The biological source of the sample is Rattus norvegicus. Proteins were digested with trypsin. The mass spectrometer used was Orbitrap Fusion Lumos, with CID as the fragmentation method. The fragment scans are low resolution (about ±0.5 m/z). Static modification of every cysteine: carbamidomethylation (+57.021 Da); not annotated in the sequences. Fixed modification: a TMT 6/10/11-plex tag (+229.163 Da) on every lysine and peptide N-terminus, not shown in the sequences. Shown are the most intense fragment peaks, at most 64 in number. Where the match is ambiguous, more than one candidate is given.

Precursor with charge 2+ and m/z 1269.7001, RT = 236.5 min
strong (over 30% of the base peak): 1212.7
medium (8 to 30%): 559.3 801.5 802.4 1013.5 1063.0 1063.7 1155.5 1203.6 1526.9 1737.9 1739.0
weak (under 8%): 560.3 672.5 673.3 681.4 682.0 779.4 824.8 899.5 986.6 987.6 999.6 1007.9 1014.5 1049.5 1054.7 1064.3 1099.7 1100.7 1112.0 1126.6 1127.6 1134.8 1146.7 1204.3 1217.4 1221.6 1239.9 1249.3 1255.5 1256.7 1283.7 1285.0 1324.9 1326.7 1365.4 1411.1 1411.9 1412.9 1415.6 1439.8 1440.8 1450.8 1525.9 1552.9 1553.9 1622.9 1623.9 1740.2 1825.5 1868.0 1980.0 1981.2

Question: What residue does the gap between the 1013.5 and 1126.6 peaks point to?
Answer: Spacing 113.1 -> leucine or isoleucine (L/I), residue mass 113.1.

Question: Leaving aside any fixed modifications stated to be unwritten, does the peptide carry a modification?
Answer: None to report.

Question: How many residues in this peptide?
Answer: 19 residues in total.

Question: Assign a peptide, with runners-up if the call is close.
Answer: TIDIEPDIEALLSKQPSNP (confidence 99%)

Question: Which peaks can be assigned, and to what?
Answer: b(3) = 559.3; b(3) isotope = 560.3; b(4) = 672.5; b(4) isotope = 673.3; b(5) = 801.5; b(5) isotope = 802.4; y(6) = 899.5; y(7) = 986.6; y(7) isotope = 987.6; b(7) = 1013.5; b(7) isotope = 1014.5; b(15)++ = 1063.0; y(8) = 1099.7; y(8) isotope = 1100.7; b(8) = 1126.6; b(17)++ = 1155.5; y(9) = 1212.7; b(9) = 1255.5; b(9) isotope = 1256.7; y(10) = 1283.7; b(10) = 1326.7; a(11) = 1411.9; y(11) = 1412.9; b(11) = 1439.8; y(12) = 1525.9; b(12) = 1552.9; b(12) isotope = 1553.9; y(13)-H2O = 1622.9; y(14) = 1737.9

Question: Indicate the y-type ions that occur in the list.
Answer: y6, y7, y8, y9, y10, y11, y12 and y14.

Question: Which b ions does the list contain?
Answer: b3, b4, b5, b7, b8, b9, b10, b11, b12, b15 and b17.